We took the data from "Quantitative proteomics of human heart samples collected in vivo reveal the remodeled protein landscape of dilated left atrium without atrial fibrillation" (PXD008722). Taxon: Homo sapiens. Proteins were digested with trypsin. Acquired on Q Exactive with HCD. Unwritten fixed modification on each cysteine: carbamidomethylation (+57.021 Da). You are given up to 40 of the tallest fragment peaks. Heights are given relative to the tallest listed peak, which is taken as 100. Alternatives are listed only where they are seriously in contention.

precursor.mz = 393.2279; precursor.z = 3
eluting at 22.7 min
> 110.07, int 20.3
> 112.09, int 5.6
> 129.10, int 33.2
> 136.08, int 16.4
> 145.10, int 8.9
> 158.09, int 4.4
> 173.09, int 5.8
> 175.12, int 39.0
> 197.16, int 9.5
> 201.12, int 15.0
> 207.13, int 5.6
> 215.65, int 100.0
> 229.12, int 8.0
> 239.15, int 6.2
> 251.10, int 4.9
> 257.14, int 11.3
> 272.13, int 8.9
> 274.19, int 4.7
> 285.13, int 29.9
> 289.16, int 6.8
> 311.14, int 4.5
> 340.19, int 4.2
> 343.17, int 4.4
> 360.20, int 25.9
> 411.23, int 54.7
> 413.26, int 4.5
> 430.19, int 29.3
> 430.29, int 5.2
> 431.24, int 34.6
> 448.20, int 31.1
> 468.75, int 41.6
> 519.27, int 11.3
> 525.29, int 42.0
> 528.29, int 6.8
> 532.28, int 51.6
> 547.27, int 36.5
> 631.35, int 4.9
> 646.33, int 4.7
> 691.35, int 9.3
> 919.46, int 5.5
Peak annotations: Imm-R-NH3 (112.09), Imm-Y (136.08), y1-NH3 (158.09), y1 (175.12), int. ID-CO (201.12), y3-NH3^2+ (207.13), y3^2+ (215.65), int. ID (229.12), b3-NH3 (340.19), y6^2+ (411.23), y3-NH3 (413.26), y3 (430.29), y7^2+ (468.75), y8^2+ (525.29), y4-NH3 (528.29), y5-NH3 (691.35), y7-NH3 (919.46)
Shortlist:
  KIDLYDVRR, 99%
Mods: none; Intensity explained: 49%; Cleavages seen: 5 of 8; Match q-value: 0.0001